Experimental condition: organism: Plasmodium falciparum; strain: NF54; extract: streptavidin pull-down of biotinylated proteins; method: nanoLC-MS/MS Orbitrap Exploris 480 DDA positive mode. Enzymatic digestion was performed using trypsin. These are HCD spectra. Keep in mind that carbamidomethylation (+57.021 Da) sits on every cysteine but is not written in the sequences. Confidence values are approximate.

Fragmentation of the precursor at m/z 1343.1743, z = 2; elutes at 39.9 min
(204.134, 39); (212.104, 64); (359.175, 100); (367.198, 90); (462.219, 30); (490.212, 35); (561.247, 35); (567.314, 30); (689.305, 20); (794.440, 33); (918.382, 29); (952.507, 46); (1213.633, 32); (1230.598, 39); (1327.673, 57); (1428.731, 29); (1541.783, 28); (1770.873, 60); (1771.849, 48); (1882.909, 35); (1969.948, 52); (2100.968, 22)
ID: IIPNFMAQGGDITNFNGTGGLSIYGK, probability 0.90
PTMs: none | Elemental formula: C120H185N31O37S | Share of listed intensity explained: 71% | Precursor neutral mass: 2684.334 Da | Residues whose order the peaks leave open: I1-F5, A7-Q8, G9-D11, F15-N16, G17-T18, G19-L21, S22-I23, G25-K26
Ions assigned:
367.20: y3
212.10: internal-PN
1770.87: y18
1327.67: y13
1969.95: y20
952.51: y10
204.13: y2
490.21: internal-PNFM
561.25: internal-PNFMA
794.44: y8
1213.63: y12
567.31: y5
1428.73: y14
1541.78: y15
2100.97: y21
689.31: internal-PNFMAQ